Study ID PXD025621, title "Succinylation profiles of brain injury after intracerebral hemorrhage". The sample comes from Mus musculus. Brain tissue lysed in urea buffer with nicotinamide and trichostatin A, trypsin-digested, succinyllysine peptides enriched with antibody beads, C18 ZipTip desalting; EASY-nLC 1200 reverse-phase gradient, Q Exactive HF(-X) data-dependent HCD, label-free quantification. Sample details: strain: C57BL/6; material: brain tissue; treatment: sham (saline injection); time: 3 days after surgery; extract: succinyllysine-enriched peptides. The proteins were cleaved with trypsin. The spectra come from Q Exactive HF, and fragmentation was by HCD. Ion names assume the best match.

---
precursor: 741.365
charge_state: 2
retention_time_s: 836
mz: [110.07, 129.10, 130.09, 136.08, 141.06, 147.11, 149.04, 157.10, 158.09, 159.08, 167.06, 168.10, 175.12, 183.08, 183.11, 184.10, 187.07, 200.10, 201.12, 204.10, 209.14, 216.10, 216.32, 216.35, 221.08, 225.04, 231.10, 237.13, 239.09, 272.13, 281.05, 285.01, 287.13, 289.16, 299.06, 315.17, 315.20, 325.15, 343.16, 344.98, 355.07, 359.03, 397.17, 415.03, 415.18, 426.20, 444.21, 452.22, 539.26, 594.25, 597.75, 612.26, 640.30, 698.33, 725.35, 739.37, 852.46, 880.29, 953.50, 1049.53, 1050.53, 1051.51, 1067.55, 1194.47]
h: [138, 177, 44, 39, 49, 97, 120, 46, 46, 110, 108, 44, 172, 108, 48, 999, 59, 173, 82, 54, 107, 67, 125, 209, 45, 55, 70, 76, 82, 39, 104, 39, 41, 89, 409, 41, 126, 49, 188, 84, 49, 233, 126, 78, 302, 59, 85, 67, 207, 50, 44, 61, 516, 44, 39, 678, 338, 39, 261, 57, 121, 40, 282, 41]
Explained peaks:
175.12 y1
289.16 y2
452.22 y3
539.26 y4
640.30 y5
739.37 y6
852.46 y7
953.50 y8
1067.55 y9
187.07 b2
415.18 b3
158.09 y1-NH3
272.13 y2-NH3
1049.53 y9-H2O
1050.53 y9-NH3
397.17 b3-H2O
612.26 b5-H2O
725.35 b6-H2O
159.08 a2
183.11 internal VT-H2O
201.12 internal VT
216.10 internal NT
315.17 internal K(succ)N-CO
343.16 internal K(succ)N
426.20 internal K(succ)NT-H2O
444.21 internal K(succ)NT
136.08 immonium Y
Candidates, best first:
1. GEK(succ)NTIVTSYNR, 0.99
Elemental formula: C62H100N18O24
Share of listed intensity explained: 49%
Bonds covered: 10 of 11
Protein match: Aconitate hydratase, mitochondrial (Aco2, Q99KI0)
Position in protein: 463-474
Protein's organism: Mus musculus
Observed mass: 1480.715 Da
Residues whose order the peaks leave open: G1-E2